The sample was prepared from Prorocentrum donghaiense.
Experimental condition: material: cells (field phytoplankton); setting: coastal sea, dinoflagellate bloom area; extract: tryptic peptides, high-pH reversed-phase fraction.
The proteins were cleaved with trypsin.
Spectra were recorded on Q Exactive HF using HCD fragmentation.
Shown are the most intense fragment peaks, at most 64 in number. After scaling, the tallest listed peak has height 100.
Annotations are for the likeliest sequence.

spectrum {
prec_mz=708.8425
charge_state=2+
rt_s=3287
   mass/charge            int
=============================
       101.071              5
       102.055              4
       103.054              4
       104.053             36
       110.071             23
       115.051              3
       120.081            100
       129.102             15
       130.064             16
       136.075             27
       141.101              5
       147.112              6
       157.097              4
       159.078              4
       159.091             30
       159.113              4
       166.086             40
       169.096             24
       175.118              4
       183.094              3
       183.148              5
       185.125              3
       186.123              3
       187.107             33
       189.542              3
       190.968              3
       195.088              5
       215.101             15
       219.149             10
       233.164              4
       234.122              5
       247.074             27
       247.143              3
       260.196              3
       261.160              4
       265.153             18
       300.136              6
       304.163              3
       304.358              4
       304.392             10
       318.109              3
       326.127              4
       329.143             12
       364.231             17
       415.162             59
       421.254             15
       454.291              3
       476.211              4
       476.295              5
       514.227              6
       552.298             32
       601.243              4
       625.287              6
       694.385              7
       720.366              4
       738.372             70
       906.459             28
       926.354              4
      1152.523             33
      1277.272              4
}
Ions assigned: 104.053 is imm. M | 110.071 is imm. H | 120.081 is imm. F | 141.101 is PA-28 internal | 159.091 is imm. W | 166.086 is y1 | 169.096 is PA internal | 187.107 is DV-28 internal | 195.088 is HG internal | 215.101 is DV internal | 247.074 is MD internal | 247.143 is y2-18 | 265.153 is y2 | 300.136 is PAM internal | 318.109 is AMD internal | 326.127 is HGM internal | 364.231 is b3 | 415.162 is PAMD internal | 421.254 is b4 | 514.227 is PAMDV internal | 552.298 is b5 | 720.366 is b6-18 | 738.372 is b6 | 906.459 is b8 | 1152.523 is b10
Top candidate: LLHGMWPAMDVF
Certainty: 99%
Modified residues: none; Theoretical neutral mass: 1415.6730 Da; Precursor mass error: -1.8 ppm; Peptide ends: one end was not made by the enzyme